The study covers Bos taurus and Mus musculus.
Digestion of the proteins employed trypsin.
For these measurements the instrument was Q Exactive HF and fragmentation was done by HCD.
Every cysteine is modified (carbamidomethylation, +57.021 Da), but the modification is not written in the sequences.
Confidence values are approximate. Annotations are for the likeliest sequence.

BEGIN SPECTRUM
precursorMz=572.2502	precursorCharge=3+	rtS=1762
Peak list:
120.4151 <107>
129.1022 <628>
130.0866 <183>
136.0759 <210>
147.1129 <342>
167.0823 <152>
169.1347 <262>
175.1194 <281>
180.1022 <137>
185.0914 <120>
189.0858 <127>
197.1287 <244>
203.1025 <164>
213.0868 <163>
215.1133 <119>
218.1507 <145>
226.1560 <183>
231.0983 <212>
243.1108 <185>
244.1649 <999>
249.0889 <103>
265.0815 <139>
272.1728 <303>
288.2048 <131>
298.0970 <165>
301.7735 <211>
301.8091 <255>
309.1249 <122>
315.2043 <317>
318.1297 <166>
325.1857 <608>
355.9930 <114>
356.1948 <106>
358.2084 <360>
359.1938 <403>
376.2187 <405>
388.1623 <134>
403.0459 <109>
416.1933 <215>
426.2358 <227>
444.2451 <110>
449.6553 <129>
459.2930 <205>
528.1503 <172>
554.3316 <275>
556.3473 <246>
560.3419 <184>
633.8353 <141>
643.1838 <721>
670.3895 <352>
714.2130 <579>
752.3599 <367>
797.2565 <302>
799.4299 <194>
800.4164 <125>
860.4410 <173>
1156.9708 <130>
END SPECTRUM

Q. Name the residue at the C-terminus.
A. Lysine, symbol K.

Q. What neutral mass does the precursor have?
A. Multiplying (m/z − 1.00728) by 3 gives a neutral mass of 1713.729 Da.

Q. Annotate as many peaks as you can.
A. 147.1129 = y1, 244.1649 = y2, 315.2043 = y3, 556.3473 = y6, 670.3895 = y7, 799.4299 = y8, 298.0970 = b2, 528.1503 = b4, 643.1838 = b5, 714.2130 = b6, 129.1022 = y1-18, 130.0866 = y1-17, 226.1560 = y2-18, 797.2565 = b7-18, 449.6553 = b8-18^2+, 243.1108 = internal-NGA, 356.1948 = internal-NGAL

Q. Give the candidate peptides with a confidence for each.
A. HCDDDATTENGALAPK (99%)